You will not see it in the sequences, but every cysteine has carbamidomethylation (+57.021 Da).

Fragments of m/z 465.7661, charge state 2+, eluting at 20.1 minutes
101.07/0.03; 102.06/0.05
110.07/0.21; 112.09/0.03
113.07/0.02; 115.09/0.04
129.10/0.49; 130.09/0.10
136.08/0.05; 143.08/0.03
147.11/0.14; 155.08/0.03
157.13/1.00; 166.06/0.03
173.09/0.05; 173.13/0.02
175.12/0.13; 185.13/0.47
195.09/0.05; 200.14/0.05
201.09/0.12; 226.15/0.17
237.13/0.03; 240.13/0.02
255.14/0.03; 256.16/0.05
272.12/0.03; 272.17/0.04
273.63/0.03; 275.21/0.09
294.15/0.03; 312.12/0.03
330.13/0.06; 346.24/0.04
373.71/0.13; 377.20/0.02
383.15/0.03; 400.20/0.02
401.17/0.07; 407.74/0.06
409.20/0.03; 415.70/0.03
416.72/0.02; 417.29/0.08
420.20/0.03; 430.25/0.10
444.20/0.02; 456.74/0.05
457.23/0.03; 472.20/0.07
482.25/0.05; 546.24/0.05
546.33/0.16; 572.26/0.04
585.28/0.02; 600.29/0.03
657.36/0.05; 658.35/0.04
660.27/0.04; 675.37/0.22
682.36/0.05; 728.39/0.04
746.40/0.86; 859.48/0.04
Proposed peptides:
* ALAEEAAKK (confidence 99%)
Modifications: none
Formula: C40H71N11O14
Theoretical neutral mass: 929.5182 Da
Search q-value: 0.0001
Protein match: Laminin subunit gamma-1 (Lamc1, P02468)
Organism: Mus musculus
Neutral mass: 929.518 Da
Order not shown by the fragments: none
Interpreted peaks:
- immonium E, 102.06
- int. AA-28, 115.09
- y1-18, 129.10
- y1-17, 130.09
- int. AA, 143.08
- y1, 147.11
- a2, 157.13
- int. AE-28, 173.09
- b2, 185.13
- int. AK, 200.14
- int. AE, 201.09
- b3, 256.16
- int. EAA, 272.12
- y2, 275.21
- int. AEE-18, 312.12
- int. AEE, 330.13
- y3, 346.24
- y7^2, 373.71
- int. AEEA, 401.17
- y4, 417.29
- y8^2, 430.25
- y5, 546.33
- y6-18, 657.36
- y6-17, 658.35
- y6, 675.37
- y7-18, 728.39
- y7, 746.40
- y8, 859.48

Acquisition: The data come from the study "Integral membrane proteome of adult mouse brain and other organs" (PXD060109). The sample analysed here came from Mus musculus. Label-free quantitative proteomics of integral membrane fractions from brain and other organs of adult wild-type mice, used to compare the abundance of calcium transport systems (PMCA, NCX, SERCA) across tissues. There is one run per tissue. Sample details: genotype: wild type; material: skeletal muscle; extract: integral membrane fraction (carbonate-extracted); time: adult. Digested with trypsin.